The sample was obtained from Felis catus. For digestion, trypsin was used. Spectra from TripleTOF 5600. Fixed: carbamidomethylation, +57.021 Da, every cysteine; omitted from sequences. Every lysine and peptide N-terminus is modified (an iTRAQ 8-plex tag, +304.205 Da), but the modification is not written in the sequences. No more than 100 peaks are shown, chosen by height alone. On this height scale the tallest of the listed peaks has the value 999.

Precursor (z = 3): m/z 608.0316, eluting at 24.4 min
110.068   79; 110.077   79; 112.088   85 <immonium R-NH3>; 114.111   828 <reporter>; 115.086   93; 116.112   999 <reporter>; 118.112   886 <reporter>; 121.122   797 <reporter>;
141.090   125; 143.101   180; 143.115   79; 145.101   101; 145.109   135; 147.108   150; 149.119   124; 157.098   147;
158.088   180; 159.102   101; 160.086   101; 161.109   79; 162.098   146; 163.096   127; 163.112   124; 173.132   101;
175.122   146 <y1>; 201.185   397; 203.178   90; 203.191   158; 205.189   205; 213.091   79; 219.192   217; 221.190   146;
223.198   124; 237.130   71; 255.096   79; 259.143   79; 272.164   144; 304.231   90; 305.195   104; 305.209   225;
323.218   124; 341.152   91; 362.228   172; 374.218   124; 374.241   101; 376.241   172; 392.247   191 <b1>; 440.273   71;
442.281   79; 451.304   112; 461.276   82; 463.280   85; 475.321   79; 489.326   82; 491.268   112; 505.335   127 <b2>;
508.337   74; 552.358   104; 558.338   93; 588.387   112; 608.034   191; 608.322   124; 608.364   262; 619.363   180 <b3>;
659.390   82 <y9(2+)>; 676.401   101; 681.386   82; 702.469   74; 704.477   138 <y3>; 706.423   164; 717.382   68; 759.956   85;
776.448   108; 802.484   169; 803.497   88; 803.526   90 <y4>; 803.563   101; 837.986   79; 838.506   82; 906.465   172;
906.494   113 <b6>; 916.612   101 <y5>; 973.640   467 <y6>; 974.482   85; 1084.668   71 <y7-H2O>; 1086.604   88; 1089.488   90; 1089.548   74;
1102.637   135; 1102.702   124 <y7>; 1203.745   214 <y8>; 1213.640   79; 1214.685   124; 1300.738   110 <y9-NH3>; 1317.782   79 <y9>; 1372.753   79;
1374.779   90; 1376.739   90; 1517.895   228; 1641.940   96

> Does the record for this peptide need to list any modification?
No.

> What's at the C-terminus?
Arginine (R)

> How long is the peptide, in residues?
11 residues.

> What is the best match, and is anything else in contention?
SLNTEGIVKPR (0.99)

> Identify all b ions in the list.
b1, b2, b3 and b6.

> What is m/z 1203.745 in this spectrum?
The signal at m/z 1203.745 is annotated y8: the last 8 residues (TEGIVKPR), charge 1+.

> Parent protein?
Transglutaminase-like domain-containing protein (F13A1, A0ABI7ZQ87), residues 506 to 516.